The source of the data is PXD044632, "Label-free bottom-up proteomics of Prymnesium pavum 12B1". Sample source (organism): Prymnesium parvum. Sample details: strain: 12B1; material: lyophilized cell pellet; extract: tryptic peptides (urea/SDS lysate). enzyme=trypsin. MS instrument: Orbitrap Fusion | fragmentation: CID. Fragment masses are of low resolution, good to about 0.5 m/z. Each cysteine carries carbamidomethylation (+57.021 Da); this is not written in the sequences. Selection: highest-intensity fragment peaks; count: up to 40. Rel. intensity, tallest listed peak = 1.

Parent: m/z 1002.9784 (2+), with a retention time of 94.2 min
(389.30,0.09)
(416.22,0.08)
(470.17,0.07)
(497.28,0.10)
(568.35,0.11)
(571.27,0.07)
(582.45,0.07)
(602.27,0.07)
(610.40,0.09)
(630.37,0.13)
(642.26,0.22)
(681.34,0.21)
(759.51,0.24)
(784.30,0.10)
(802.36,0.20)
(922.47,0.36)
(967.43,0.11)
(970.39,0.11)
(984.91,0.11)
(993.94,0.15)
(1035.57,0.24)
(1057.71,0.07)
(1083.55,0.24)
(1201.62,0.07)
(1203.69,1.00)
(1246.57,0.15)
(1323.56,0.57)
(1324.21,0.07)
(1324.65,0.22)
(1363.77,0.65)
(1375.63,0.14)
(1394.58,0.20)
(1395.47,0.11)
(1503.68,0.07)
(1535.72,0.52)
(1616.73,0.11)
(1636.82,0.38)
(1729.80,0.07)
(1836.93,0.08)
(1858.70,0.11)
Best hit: APAETGDCPALYEQLLEK
Assignment confidence: 0.99
Not ruled out: none in contention
PTMs: only the fixed ones
Elemental formula: C87H137N21O31S
Monoisotopic mass: 2003.9510 Da
Error: -4.4 ppm
Intensity explained: 71%
Backbone bonds with an ion: 13 of 17
Species: Prymnesium parvum
Observed mass: 2003.942 Da
Residues whose order the peaks leave open: A3-E4, G6-D7, P9-A10, E17-K18
Fragment annotation: 389.30 -> y3+, 630.37 -> y5+, 759.51 -> y6+, 922.47 -> y7+, 1035.57 -> y8+, 1203.69 -> y10+, 602.27 -> y10++, 1363.77 -> y11+, 1535.72 -> y13+, 1636.82 -> y14+, 1836.93 -> y16+, 967.43 -> y17++, 470.17 -> b5+, 642.26 -> b7+, 802.36 -> b8+, 970.39 -> b10+, 1083.55 -> b11+, 1246.57 -> b12+, 1375.63 -> b13+, 1503.68 -> b14+, 1616.73 -> b15+, 1729.80 -> b16+, 784.30 -> b8-H2O+, 993.94 -> p-H2O++